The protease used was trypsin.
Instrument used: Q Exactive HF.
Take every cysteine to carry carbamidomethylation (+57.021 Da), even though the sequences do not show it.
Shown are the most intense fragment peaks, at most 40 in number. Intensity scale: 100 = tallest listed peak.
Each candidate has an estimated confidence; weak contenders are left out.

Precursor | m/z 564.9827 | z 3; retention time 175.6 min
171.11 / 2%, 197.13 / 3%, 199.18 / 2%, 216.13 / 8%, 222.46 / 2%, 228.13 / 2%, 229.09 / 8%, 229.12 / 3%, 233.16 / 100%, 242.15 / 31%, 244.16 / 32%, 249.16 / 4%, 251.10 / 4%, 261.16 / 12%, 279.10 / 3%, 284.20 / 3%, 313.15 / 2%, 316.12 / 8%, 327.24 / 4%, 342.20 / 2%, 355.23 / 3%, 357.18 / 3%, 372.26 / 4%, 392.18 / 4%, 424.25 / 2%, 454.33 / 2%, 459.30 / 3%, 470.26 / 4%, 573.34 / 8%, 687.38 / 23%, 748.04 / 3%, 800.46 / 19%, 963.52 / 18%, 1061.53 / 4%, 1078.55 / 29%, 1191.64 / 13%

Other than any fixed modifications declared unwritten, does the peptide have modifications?
Modifications to report: none.

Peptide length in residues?
The peptide is 15 residues long.

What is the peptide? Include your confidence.
FIAGLLDYLNNSKPK
Reliability: 99%

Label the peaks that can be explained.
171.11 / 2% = internal-GL, 197.13 / 3% = unassigned, 199.18 / 2% = unassigned, 216.13 / 8% = internal-SK, 222.46 / 2% = unassigned, 228.13 / 2% = internal-LN, 229.09 / 8% = internal-NN, 229.12 / 3% = internal-LD, 233.16 / 100% = a2, 242.15 / 31% = internal-IAG, 244.16 / 32% = y2, 249.16 / 4% = unassigned, 251.10 / 4% = internal-DY-CO, 261.16 / 12% = b2, 279.10 / 3% = internal-DY, 284.20 / 3% = internal-GLL, 313.15 / 2% = unassigned, 316.12 / 8% = internal-NNS, 327.24 / 4% = unassigned, 342.20 / 2% = internal-LLD, 355.23 / 3% = y3-NH3, 357.18 / 3% = unassigned, 372.26 / 4% = y3, 392.18 / 4% = internal-LDY, 424.25 / 2% = unassigned, 454.33 / 2% = unassigned, 459.30 / 3% = y4, 470.26 / 4% = unassigned, 573.34 / 8% = y5, 687.38 / 23% = y6, 748.04 / 3% = unassigned, 800.46 / 19% = y7, 963.52 / 18% = y8, 1061.53 / 4% = y9-NH3, 1078.55 / 29% = y9, 1191.64 / 13% = y10

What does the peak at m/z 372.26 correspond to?
m/z 372.26: y3, the last 3 residues (KPK), charge 1+.